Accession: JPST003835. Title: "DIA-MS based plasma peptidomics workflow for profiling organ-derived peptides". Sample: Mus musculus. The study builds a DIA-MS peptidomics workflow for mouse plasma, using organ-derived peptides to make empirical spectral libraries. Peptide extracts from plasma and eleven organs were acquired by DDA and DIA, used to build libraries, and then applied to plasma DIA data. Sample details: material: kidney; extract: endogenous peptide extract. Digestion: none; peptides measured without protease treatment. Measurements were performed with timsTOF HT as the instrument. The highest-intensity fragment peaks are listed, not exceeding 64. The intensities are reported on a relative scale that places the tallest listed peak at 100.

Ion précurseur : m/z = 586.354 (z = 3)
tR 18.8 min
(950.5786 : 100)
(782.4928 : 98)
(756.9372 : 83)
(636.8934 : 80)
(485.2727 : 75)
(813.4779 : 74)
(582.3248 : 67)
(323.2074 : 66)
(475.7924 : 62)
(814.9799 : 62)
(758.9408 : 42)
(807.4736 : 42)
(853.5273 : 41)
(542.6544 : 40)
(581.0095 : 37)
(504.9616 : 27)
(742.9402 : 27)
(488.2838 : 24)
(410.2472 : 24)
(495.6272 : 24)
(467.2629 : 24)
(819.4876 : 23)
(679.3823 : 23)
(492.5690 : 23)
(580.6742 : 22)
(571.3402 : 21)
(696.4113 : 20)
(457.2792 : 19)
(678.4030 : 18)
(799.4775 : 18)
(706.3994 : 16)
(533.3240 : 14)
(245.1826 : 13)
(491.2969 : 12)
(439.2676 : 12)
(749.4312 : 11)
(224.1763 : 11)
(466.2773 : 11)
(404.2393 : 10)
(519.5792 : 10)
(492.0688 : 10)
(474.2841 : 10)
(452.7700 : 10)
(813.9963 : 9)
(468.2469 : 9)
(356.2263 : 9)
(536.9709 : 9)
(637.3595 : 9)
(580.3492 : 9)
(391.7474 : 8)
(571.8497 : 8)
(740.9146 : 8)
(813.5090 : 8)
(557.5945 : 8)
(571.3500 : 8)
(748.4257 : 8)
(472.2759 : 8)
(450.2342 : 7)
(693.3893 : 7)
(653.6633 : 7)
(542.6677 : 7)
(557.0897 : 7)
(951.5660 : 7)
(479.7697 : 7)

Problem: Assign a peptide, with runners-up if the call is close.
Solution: KINEPPKPAPRQGVLL
Assignment confidence: almost certain
Not ruled out: none close

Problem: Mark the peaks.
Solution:
- 224.1763: b2-H2O+
- 245.1826: y2+
- 323.2074: int. PPK
- 356.2263: b3+
- 391.7474: y7++
- 404.2393: b7++
- 452.7700: b8++
- 457.2792: a4+
- 467.2629: b4-H2O+
- 468.2469: b4-NH3+
- 475.7924: y9++
- 479.7697: b9-NH3++
- 485.2727: b4+
- 488.2838: b9++
- 491.2969: int. PPKPA
- 580.3492: parent-H2O+++
- 580.6742: parent-NH3+++
- 581.0095: parent-NH3+++ isotope
- 582.3248: b5+
- 636.8934: y12++
- 679.3823: b6+
- 748.4257: b14-NH3++
- 749.4312: y14-H2O++
- 756.9372: b14++
- 782.4928: y7+
- 807.4736: b7+
- 813.4779: b15++
- 814.9799: y15++
- 853.5273: y8+
- 950.5786: y9+

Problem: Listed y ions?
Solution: y2, y7, y8, y9, y12 and y15.